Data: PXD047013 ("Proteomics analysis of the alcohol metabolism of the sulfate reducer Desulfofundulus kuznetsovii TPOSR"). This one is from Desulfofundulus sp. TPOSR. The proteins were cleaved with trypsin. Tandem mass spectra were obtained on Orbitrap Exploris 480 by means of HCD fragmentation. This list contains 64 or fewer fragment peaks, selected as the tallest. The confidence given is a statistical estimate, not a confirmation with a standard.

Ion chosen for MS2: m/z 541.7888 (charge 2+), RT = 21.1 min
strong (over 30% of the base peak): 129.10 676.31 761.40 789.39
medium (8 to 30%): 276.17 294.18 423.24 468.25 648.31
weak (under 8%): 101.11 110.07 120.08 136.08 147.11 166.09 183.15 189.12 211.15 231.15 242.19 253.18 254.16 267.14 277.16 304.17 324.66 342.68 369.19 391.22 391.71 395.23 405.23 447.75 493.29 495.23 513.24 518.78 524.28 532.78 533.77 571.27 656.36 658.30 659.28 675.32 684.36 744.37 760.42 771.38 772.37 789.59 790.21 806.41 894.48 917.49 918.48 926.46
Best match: RPDGSYIKF (prob. 99%)
Modified residues: none
Error: +6.8 ppm
Backbone bonds with an ion: 7 of 8
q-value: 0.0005
Termini: one end was not made by the enzyme
Stretches of unproven order: G4-S5
Marked peaks: imm(K) = 101.11; imm(F) = 120.08; imm(Y) = 136.08; y1 = 166.09; internal-IK = 242.19; b2 = 254.16; y2-H2O = 276.17; y2-NH3 = 277.16; y2 = 294.18; b3 = 369.19; b5-H2O = 495.23; b5 = 513.24; p-H2O²⁺ = 532.78; a6 = 648.31; b6-H2O = 658.30; b6-NH3 = 659.28; b6 = 676.31; a7 = 761.40; b7-H2O = 771.38; b7-NH3 = 772.37; b7 = 789.39; b8 = 917.49; y8 = 926.46